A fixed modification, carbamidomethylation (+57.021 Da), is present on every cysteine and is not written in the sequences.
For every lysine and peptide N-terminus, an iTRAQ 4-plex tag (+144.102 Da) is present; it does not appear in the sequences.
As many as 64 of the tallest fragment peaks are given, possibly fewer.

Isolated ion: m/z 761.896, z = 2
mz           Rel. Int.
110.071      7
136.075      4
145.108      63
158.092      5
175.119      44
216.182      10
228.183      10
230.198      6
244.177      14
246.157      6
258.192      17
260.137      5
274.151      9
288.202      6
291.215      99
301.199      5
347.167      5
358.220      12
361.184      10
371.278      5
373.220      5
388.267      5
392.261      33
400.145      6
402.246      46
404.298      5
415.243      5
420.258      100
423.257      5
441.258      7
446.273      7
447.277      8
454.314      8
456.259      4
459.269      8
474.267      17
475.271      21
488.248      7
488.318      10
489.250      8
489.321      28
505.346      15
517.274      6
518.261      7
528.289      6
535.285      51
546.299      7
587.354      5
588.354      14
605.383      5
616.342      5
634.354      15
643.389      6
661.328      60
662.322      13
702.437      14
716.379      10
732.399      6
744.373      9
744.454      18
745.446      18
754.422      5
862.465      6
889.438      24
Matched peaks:
mz,ion
145.108,intact tag
216.182,a1
244.177,b1
291.215,y1
301.199,b2
358.220,b3
402.246,y2-18
420.258,y2
441.258,b4-18
459.269,b4
489.250,y7^2
517.274,y3-18
518.261,y3-17
528.289,b5-18
535.285,y3
546.299,b5
616.342,y4-18
634.354,y4
661.328,b6
862.465,y6
889.438,b8
Sequence: VGGTSDVEVN(deam)EK, 0.99
Protein: 60 kDa heat shock protein, mitochondrial (Hspd1, P63038)
Location: 406-417
Observed mass: 1521.777 Da

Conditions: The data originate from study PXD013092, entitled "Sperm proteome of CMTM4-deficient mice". Organism: Mus musculus. Peptides were produced with trypsin as the protease. Acquisition instrument: Q Exactive.